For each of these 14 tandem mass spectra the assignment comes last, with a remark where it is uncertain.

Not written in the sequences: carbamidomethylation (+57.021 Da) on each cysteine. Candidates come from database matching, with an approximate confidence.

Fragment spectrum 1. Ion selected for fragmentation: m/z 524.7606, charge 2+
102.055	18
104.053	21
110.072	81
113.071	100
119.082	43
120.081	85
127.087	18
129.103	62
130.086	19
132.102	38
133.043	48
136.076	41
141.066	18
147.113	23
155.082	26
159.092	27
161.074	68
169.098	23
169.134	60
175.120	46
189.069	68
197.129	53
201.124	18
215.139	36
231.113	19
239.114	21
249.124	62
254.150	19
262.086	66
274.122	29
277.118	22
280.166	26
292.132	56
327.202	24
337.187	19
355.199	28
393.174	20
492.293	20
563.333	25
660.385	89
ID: GMLTGPVTCL (0.65); alternatively something else (0.35)
Explained peaks: imm M (104.053) | y1 (132.102) | imm C(cam) (133.043) | a2 (161.074) | b2 (189.069) | y2-H2O (274.122) | y2 (292.132) | y3 (393.174)

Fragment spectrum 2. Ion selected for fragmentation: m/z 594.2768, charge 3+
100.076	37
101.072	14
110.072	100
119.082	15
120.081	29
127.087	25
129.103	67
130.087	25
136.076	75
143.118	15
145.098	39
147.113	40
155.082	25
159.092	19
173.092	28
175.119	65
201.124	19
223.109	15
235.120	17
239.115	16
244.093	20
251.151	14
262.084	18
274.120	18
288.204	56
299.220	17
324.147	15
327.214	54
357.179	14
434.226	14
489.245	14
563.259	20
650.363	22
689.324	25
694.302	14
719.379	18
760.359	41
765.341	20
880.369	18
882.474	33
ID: RAVPPESYDAMCDLR via the M+1 peak (0.99)
Bond coverage: 8 of 14
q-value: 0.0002
Stretches of unproven order: R1-V3, P4-E6, S7-Y8, C12-D13
Explained peaks: imm Y (136.076) | y1 (175.119) | y2 (288.204) | a3 (299.220) | b3 (327.214) | y4 (563.259) | b6 (650.363) | y5 (694.302) | b7-H2O (719.379) | y6 (765.341) | y7 (880.369)

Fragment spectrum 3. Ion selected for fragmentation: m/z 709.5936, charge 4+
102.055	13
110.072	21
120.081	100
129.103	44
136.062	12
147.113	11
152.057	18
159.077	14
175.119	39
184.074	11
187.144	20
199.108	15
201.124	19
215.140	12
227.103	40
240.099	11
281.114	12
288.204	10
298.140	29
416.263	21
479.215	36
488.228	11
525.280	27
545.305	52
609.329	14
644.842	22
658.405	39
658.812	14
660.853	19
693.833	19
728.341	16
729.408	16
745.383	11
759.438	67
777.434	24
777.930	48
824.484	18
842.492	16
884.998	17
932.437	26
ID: RVGTSPRPES[+79.9663]PAASNSGDDLTIEQLR via the M+2 peak (0.45); alternatively RVGTS[+79.9663]PRPESPAASNSGDDLTIEQLR via the M+2 peak (0.35); alternatively RVGT[+79.9663]SPRPESPAASNSGDDLTIEQLR via the M+2 peak (0.10)
Localization is not certain.
Explained peaks, assuming the first: imm E (102.055) | b2-NH3++ (120.081) | int. GT (159.077) | y1 (175.119) | int. LT-CO (187.144) | int. PE-CO (199.108) | int. LT (215.140) | int. PE (227.103) | y2 (288.204) | y3 (416.263) | b10-H3PO4++ (525.280) | y4 (545.305) | b12-H3PO4++ (609.329) | b13-H3PO4++ (644.842) | b13++ (693.833) | b14-H2O++ (728.341) | b15-H3PO4++ (745.383) | y6 (759.438) | b19-H3PO4++ (932.437)

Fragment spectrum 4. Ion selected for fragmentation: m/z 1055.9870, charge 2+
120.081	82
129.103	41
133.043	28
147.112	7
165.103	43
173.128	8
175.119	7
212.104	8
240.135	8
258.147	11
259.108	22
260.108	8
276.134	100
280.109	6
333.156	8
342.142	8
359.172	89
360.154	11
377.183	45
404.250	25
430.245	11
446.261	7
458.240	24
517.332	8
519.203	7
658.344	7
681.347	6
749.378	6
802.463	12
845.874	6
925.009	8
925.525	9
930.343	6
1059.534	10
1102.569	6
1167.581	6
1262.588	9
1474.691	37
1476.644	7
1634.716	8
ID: FQTVCPDCNGEGEVIKEK via the M+1 peak (0.99)
Bond coverage: 10 of 17
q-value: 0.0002
Stretches of unproven order: F1-Q2, P6-D7, N9-E11, G12-V14, K16-E17
Explained peaks: imm F (120.081) | y1-H2O (129.103) | imm C(cam) (133.043) | y1 (147.112) | y2-H2O (258.147) | b2-NH3 (259.108) | int. VC (260.108) | b2 (276.134) | b3-H2O (359.172) | b3-NH3 (360.154) | b3 (377.183) | y3 (404.250) | b4-H2O (458.240) | y4 (517.332) | y7 (802.463) | y10 (1102.569) | y11 (1262.588) | y13 (1474.691) | y14 (1634.716)

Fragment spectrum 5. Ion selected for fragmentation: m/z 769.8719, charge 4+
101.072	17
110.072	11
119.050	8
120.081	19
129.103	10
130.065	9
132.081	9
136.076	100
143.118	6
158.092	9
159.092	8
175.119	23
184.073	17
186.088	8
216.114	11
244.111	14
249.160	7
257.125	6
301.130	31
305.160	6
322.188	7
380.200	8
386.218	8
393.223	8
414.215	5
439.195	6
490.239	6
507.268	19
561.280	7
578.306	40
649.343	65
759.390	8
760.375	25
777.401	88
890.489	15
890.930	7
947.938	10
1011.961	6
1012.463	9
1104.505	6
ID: GWGLFGNKEDKYQNAADQYIQAANAFR via the M+1 peak (0.60); alternatively GWGLFGNKEDKYQN[+0.9840]AADQYIQAANAFR (0.20); alternatively GWGLFGNKEDKYQNAADQ[+0.9840]YIQAANAFR (0.10)
A deamidated peptide is hard to tell from a heavier isotope of the unmodified one.
Explained peaks, assuming the first: imm Q (101.072) | imm F (120.081) | imm Y (136.076) | y1-NH3 (158.092) | imm W (159.092) | y1 (175.119) | int. NA (186.088) | a2 (216.114) | b2 (244.111) | int. NAA (257.125) | b3 (301.130) | y2-NH3 (305.160) | y2 (322.188) | a4 (386.218) | y3 (393.223) | b4 (414.215) | y4-NH3 (490.239) | y4 (507.268) | b5 (561.280) | y5 (578.306) | y6 (649.343) | y7-NH3 (760.375) | y7 (777.401) | y8 (890.489) | b17++ (947.938) | b18++ (1011.961) | b18++ isotope (1012.463) | b10 (1104.505)

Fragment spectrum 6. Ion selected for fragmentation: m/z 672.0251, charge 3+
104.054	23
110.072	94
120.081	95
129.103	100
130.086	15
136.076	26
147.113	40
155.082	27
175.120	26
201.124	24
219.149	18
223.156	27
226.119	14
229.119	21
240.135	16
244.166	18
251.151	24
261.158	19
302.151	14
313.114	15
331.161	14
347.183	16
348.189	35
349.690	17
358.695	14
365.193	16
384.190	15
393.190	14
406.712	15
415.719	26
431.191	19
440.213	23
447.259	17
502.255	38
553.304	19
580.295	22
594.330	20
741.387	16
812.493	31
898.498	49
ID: HINHLTNLTDLFFVSNK via the M+1 peak (0.99)
Bond coverage: 12 of 16
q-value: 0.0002
Stretches of unproven order: H1-I2, L5-T6, L8-D10
Explained peaks: imm H (110.072) | imm F (120.081) | y1-H2O (129.103) | y1-NH3 (130.086) | y1 (147.113) | int. DL-CO (201.124) | a2 (223.156) | int. DL (229.119) | b2 (251.151) | y2 (261.158) | y3-NH3 (331.161) | b3-H2O (347.183) | y3 (348.189) | b6-H2O++ (349.690) | b6++ (358.695) | b3 (365.193) | b7-H2O++ (406.712) | b7++ (415.719) | y4 (447.259) | b4 (502.255) | b10++ (580.295) | y5 (594.330) | y6 (741.387)

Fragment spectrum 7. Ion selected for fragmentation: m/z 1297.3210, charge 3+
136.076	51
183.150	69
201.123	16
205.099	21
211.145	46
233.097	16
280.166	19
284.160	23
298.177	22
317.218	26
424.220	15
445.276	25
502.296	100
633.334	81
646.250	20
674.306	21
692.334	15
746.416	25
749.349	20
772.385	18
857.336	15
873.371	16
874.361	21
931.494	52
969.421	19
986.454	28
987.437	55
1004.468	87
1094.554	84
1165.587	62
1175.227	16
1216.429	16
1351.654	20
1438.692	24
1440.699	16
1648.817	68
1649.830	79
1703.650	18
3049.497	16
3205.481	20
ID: TMSNTELNLP[+15.9949]VSSASYGSASILPISWAYNALMGGAGLK via the M+2 peak (0.90)
Bond coverage: 13 of 37
Stretches of unproven order: T1-M2, S3-L9, P10-L22, P23-I24, N29-A30, G34-A35, G36-K38
Explained peaks: imm Y (136.076) | int. SI (201.123) | a2 (205.099) | b2 (233.097) | y3 (317.218) | y5 (445.276) | y6 (502.296) | y7 (633.334) | b6-H2O (646.250) | y8 (746.416) | b8-H2O (873.371) | b8-NH3 (874.361) | y10 (931.494) | b9-H2O (986.454) | b9-NH3 (987.437) | b9 (1004.468) | y11 (1094.554) | y12 (1165.587) | y13 (1351.654) | y14 (1438.692) | y16 (1648.817) | y16 isotope (1649.830)

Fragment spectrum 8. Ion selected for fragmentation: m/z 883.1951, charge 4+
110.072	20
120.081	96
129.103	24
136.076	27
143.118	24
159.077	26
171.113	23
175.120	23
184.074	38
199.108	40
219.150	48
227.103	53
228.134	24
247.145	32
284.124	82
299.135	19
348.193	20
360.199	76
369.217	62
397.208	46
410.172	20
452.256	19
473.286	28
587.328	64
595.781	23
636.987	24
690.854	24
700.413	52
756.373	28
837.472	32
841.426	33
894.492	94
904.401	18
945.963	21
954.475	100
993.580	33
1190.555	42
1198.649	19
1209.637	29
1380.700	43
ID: SATGFSELEASSLAVGLPEGLMGNSEVGHLNIGAGR via the M+2 peak (0.90)
Bond coverage: 13 of 35
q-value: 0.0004
Stretches of unproven order: S1-A2, T3-L17, P18-E19, G20-L21, G23-N24, S25-V27, G33-G35
Explained peaks: imm H (110.072) | imm F (120.081) | int. AV-CO (143.118) | b2 (159.077) | int. AV (171.113) | y1 (175.120) | int. PE-CO (199.108) | int. PE (227.103) | int. LN (228.134) | int. PEG (284.124) | b4-H2O (299.135) | y4 (360.199) | int. GLPE (397.208) | y5 (473.286) | y6 (587.328) | y14++ (690.854) | y7 (700.413) | y15++ (756.373) | y8 (837.472) | y17++ (841.426) | y9 (894.492) | b9-H2O (904.401) | y19-NH3++ (945.963) | y19++ (954.475) | y12 (1209.637) | y14 (1380.700)

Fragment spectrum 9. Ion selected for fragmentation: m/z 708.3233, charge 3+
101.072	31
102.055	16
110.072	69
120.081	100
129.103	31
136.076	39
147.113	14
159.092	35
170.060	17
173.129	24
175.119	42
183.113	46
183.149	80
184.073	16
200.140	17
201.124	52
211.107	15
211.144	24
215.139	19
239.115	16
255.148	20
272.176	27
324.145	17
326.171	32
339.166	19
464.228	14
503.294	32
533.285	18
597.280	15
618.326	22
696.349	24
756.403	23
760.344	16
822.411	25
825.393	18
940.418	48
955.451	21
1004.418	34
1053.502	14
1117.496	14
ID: EVQQWHTFEDGFDNLTR via the M+1 peak (0.80); alternatively something else (0.20)
Explained peaks: imm Q (101.072) | a1 (102.055) | imm H (110.072) | imm F (120.081) | imm W (159.092) | y1 (175.119) | a2 (201.124) | b2-H2O (211.107) | b3-H2O (339.166) | y4 (503.294) | y5 (618.326) | y7 (822.411)

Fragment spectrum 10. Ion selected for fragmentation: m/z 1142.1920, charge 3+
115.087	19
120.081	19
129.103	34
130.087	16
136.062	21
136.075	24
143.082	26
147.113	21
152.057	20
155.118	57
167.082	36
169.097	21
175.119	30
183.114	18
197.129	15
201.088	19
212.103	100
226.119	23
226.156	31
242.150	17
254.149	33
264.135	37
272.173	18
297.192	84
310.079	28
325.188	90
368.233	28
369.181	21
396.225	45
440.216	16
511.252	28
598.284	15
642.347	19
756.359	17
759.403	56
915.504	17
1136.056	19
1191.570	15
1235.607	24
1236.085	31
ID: AAS[+79.9663]IADSSAVAETSYEDDETTSLLRPQQSTAK via the M+2 peak (0.75); alternatively something else (0.25)
Explained peaks: a2 (115.087) | y1-H2O (129.103) | y1-NH3 (130.087) | imm Y (136.075) | b2 (143.082) | y1 (147.113) | int. AE (201.088) | b3-H3PO4 (212.103) | int. PQ (226.119) | int. AVA (242.150) | b3 (310.079) | b4-H3PO4 (325.188) | b5-H3PO4 (396.225) | b6-H3PO4 (511.252) | b7-H3PO4 (598.284) | b9-H3PO4 (756.359) | y7 (759.403) | y8 (915.504)

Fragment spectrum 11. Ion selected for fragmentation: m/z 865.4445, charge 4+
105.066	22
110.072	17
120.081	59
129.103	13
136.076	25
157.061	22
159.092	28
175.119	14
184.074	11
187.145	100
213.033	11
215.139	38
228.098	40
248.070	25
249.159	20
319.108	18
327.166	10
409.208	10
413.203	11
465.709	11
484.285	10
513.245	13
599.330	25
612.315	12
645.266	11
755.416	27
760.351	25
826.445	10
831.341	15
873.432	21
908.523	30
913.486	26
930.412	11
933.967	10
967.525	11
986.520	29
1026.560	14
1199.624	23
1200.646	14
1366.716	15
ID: SAVDRVPEIKAEDVEEVFFGN[+0.9840]VLSAGVGQAPAR via the M+1 peak (0.60); alternatively SAVDRVPEIKAEDVEEVFFGNVLSAGVGQAPAR via the M+2 peak (0.30)
A deamidated peptide is hard to tell from a heavier isotope of the unmodified one.
Explained peaks, assuming the first: imm F (120.081) | y1 (175.119) | y6 (599.330) | y13-NH3++ (612.315) | y8 (755.416) | y9 (826.445) | y10 (913.486) | b17++ (933.967) | b9 (967.525) | y11 (1026.560)

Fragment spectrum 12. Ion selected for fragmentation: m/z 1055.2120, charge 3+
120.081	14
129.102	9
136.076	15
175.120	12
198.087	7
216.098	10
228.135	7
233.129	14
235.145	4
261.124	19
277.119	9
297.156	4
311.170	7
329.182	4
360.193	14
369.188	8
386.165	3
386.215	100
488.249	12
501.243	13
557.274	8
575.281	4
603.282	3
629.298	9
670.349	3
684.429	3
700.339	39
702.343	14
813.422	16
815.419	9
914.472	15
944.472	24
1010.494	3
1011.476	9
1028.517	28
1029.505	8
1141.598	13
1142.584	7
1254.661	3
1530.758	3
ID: GSDKTNVLEPYVQSIFELLNTIAQDPNR via the M+2 peak (0.95)
Bond coverage: 12 of 27
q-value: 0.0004
Stretches of unproven order: G1-V7, P10-L18, P26-N27
Explained peaks: imm F (120.081) | imm Y (136.076) | y1 (175.120) | int. TN-H2O (198.087) | int. TN (216.098) | int. VQ (228.135) | int. PY-CO (233.129) | int. PY (261.124) | int. FE (277.119) | int. QSI-H2O (311.170) | int. QSI (329.182) | int. PYV (360.193) | y3-NH3 (369.188) | y3 (386.215) | int. PYVQ (488.249) | y4 (501.243) | int. PYVQS (575.281) | y5 (629.298) | y6 (700.339) | b7 (702.343) | y7 (813.422) | b8 (815.419) | y8 (914.472) | b9 (944.472) | y9-H2O (1010.494) | y9 (1028.517) | y10 (1141.598)

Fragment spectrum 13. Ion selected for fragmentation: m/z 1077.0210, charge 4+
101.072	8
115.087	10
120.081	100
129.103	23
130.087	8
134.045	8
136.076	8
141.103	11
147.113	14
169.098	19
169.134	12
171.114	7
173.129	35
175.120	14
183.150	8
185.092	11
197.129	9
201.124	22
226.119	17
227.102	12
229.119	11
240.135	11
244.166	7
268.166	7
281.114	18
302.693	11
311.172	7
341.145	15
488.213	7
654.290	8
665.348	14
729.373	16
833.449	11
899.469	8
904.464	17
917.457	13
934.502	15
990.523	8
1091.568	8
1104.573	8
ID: DSREPS[+79.9663]PDRPSPIFDKVPEPAVASSTTPVNDPFAQSVTGK via the M+2 peak (0.30); alternatively DSREPSPDRPS[+79.9663]PIFDKVPEPAVASSTTPVNDPFAQSVTGK via the M+2 peak (0.10); alternatively DSREPSPDRPSPIFDKVPEPAVASSTT[+79.9663]PVNDPFAQSVTGK via the M+2 peak (0.05); alternatively something else (0.55)
Localization is not certain.
Explained peaks, assuming the first: imm Q (101.072) | imm F (120.081) | y1-H2O (129.103) | y1-NH3 (130.087) | y1 (147.113) | int. PAV (268.166) | int. PVN (311.172) | b4 (488.213) | b6-H3PO4 (654.290) | y9-NH3 (917.457) | y9 (934.502)

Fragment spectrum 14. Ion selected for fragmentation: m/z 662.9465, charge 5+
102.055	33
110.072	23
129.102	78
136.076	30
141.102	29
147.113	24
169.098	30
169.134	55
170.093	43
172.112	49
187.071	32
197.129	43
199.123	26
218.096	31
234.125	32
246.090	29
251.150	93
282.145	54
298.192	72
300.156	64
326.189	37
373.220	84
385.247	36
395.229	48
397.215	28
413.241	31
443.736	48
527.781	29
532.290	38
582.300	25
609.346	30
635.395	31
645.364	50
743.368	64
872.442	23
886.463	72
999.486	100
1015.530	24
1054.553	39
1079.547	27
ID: KYAFVATEGEAEPVAEKPVAPAPAPVEDGNKK via the M+1 peak (0.60); alternatively something else (0.40)
Explained peaks: imm E (102.055) | y1-H2O (129.102) | imm Y (136.076) | y1 (147.113) | y8++ (443.736) | y10++ (527.781) | b5 (609.346) | y8 (886.463) | y10 (1054.553)

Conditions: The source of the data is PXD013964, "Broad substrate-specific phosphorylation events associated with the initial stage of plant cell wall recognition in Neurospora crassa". Sample: Neurospora crassa. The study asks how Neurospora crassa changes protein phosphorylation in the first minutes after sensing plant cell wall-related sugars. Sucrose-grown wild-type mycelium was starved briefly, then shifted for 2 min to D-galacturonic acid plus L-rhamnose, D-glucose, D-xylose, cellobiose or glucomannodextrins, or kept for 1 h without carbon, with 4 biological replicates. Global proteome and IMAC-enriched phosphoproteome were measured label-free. Enzyme used for proteolysis: trypsin. Mass spectrometer: Q Exactive.